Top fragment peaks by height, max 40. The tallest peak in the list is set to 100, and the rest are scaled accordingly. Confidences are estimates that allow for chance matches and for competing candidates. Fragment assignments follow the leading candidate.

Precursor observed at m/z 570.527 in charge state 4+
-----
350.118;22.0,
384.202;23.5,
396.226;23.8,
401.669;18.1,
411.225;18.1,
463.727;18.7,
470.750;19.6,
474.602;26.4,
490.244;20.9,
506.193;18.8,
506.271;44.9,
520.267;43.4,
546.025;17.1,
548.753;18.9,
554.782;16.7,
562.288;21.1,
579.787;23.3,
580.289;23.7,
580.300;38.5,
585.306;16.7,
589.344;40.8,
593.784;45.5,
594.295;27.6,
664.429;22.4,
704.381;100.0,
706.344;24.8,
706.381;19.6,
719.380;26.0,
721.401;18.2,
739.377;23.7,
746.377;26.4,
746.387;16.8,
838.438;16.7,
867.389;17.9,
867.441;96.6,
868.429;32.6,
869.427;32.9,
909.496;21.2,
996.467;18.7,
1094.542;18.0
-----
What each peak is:
| m/z | ion |
|---|---|
| 350.12 | int(AMM[Oxidation]) |
| 520.27 | b9++ |
| 589.34 | y5 |
| 593.78 | b10++ |
| 704.38 | y6 |
| 706.34 | b6-H2O |
| 867.44 | y7 |
| 996.47 | y8 |
Rank 1: HTKDELIAMM[Oxidation]PEYDAMIVR
ID confidence: 0.85
Also possible: HTKDELIAM[Oxidation]MPEYDAMIVR, 0.05
The fragments leave the site open.
PTMs: oxidation on M10; Elemental formula: C98H159N25O31S3; Share of listed intensity explained: 35%; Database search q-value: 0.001; From protein: Glyoxylate reductase (NEF87_002044, A0ABY6HQJ2); Residues: 35-53; Order taken from the database: H1-M9, A15-R19

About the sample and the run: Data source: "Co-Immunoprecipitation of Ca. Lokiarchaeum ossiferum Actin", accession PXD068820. The sample under study is from Candidatus Lokiarchaeum ossiferum. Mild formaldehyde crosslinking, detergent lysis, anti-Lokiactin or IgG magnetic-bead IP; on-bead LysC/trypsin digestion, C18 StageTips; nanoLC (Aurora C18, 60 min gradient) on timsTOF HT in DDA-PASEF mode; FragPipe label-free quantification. Recorded for this sample: material: formaldehyde-crosslinked cell lysate; treatment: anti-Lokiactin antibody pull-down; extract: immunoprecipitation, on-bead digest. Enzyme used for proteolysis: trypsin. Instrument for these spectra: timsTOF HT.